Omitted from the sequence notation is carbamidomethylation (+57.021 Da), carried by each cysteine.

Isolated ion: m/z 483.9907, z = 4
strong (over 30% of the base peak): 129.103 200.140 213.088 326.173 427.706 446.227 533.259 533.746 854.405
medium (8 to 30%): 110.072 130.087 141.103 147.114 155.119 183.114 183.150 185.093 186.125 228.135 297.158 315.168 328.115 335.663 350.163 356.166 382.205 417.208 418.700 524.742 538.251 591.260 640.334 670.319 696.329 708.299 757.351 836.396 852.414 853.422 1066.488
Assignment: NLGKEPLDPDPSHSPSDK
Estimated confidence: 99%
Formula: C82H129N23O31; Mass error: +5.8 ppm; Backbone bonds with an ion: 10 of 17; From protein: Torsin-1A-interacting protein 2 (TOR1AIP2, Q8NFQ8); Protein positions: 107-124; Measured neutral mass: 1931.934 Da; Stretches of unproven order: N1-L2, G3-E5, P6-L7, P9-D10, P15-D17
Fragment annotation: 110.072 imm(H); 129.103 y1-H2O; 130.087 y1-NH3; 147.114 y1; 185.093 internal PS; 186.125 internal GK; 200.140 a2; 213.088 internal DP; 228.135 b2; 297.158 internal GKE-H2O; 315.168 internal GKE; 326.173 internal PLD; 328.115 internal DPD; 335.663 y6²⁺; 356.166 y10³⁺; 418.700 y8-H2O²⁺; 427.706 y8²⁺; 446.227 y4; 524.742 y10-H2O²⁺; 533.259 y5; 533.746 y10²⁺; 538.251 internal PLDPD; 591.260 y11²⁺; 670.319 y6; 696.329 y13²⁺; 757.351 y7; 854.405 y8; 1066.488 y10

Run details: Taxonomy: Homo sapiens. Spectra were acquired by HCD fragmentation.